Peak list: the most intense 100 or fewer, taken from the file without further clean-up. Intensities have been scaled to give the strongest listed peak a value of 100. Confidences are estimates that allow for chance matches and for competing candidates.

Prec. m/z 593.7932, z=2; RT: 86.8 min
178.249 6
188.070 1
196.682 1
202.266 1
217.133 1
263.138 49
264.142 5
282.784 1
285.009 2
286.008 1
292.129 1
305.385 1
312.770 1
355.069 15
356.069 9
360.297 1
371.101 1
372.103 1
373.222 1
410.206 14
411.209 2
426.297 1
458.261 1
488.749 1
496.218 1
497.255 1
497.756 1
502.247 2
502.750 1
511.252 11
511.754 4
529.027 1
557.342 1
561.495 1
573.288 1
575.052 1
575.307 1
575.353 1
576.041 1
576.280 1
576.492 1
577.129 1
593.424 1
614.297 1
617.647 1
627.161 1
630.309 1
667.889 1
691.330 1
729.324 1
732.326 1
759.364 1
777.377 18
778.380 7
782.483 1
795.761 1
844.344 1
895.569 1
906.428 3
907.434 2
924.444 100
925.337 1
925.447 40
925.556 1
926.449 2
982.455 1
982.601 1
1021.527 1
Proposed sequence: KTLDDGFFPF (0.99)
Modifications: none | Mass error: +1.0 ppm | Bond coverage: 7 of 9 | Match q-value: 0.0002 | From protein: YLP motif-containing protein 1 (YLPM1, P49750) | Location: 1919-1928 | Organism: Homo sapiens | Observed mass: 1185.572 Da | Order not shown by the fragments: K1-L3
Peak labels: y2 263.138; y2 M+1 264.142; y3 410.206; y3 M+1 411.209; b4 458.261; b9-H2O²⁺ 502.247; b9-H2O²⁺ M+1 502.750; b9²⁺ 511.252; b9²⁺ M+1 511.754; b5 573.288; y5 614.297; b6 630.309; y6 729.324; b7-H2O 759.364; b7 777.377; b7 M+1 778.380; y7 844.344; b8-H2O 906.428; b8-H2O M+1 907.434; b8 924.444; b8 M+1 925.447; b8 M+2 926.449

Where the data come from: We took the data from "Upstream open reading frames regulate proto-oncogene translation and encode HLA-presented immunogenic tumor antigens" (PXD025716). The biological source of the sample is Homo sapiens. Recorded for this sample: material: CD34-enriched hematopoietic progenitor cells from mobilized blood; clinical group: benign (no hematological malignancy); extract: HLA class I peptides (W6/32 immunoaffinity); method: nano-LC-MS/MS, Orbitrap Fusion Lumos, CID, positive. The spectra come from peptides that were not subjected to protease digestion. MS2 fragmentation method: CID.